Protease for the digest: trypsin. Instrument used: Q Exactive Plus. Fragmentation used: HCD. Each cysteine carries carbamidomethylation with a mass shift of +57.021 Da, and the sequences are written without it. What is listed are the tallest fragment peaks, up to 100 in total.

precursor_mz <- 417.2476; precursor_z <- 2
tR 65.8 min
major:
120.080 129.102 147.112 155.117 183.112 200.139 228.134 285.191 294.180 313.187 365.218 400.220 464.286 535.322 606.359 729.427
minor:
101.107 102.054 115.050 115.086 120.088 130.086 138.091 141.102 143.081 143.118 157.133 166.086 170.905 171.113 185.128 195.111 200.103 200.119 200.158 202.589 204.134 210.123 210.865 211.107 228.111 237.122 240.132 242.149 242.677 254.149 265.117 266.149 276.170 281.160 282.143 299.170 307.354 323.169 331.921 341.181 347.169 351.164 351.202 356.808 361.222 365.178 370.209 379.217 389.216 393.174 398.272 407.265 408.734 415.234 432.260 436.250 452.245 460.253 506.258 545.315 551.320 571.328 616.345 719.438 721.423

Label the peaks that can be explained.
- y1 +K, 147.11
- y2 +F, 294.18
- y3 +L, 407.27
- y4 +G, 464.29
- y5 +A, 535.32
- y6 +A, 606.36
- y7 +L, 719.44
- b2 +NL, 228.13
- b3 +A, 299.17
- b4 +A, 370.21
- y1-H2O, 129.10
- y1-NH3, 130.09
- y2-H2O, 276.17
- b2-H2O, 210.12
- b2-NH3, 211.11
- b3-H2O, 281.16
- b3-NH3, 282.14
- a2, 200.14
- precursor-NH3 2+, 408.73
- int. AA-CO, 115.09
- int. AA, 143.08
- int. GL-CO, 143.12
- int. LA-CO, 157.13
- int. GL, 171.11
- int. LA, 185.13
- int. AAG, 200.10
- int. AGL, 242.15
- int. LAAG, 313.19
- int. AGLF, 389.22
- imm K, 101.11
- imm F, 120.08

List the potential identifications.
NLAAGLFK [firm, 99%]

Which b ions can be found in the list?
b2, b3 and b4.

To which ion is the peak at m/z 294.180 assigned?
That peak, m/z 294.180, is y2: the last 2 residues (FK), charge 1+.